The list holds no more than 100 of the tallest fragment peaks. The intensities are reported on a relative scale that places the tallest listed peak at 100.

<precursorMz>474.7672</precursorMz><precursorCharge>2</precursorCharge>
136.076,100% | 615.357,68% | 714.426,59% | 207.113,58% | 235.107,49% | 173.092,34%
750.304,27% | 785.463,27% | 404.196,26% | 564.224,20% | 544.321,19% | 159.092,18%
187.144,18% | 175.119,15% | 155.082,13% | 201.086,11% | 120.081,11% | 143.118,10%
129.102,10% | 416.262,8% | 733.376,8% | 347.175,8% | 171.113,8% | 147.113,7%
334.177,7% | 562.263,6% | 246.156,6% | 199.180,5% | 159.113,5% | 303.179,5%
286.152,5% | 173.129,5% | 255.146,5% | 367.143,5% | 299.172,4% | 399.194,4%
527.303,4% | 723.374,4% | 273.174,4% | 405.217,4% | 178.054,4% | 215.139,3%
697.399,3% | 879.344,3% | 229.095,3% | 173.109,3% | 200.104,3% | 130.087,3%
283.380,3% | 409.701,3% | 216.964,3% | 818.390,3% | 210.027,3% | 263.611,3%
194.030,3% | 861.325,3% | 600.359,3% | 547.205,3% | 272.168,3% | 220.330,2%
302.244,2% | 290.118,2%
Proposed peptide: YAVAQIQR
Confidence: 0.99
PTMs: none; Monoisotopic mass: 947.5189 Da; Backbone bonds with an ion: 7 of 7; Protein: Methionine synthase (metH, P13009); Protein's organism: Escherichia coli; Neutral mass: 947.520 Da; Peptide ends: one end was not made by the enzyme; Order not fixed by the main ion series: none
Assignments: {"136.076": "imm Y", "143.118": "internal AV-CO", "171.113": "internal AV", "175.119": "y1", "200.104": "internal AQ", "207.113": "a2", "235.107": "b2", "286.152": "y2-NH3", "299.172": "internal VAQ", "303.179": "y2", "334.177": "b3", "405.217": "b4", "416.262": "y3", "544.321": "y4", "615.357": "y5", "697.399": "y6-NH3", "714.426": "y6", "785.463": "y7"}

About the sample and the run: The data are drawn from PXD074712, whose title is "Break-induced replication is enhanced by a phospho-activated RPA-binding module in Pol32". Species in the dataset: Escherichia coli and Saccharomyces cerevisiae. The sample: material: recombinant Trx-Pol32 RBM (aa 248-264) fusion protein expressed in E. coli; treatment: in vitro kinase reaction with TAP-tagged Cdc7. Protease: trypsin. Spectra were recorded on Orbitrap Exploris 480 using HCD fragmentation.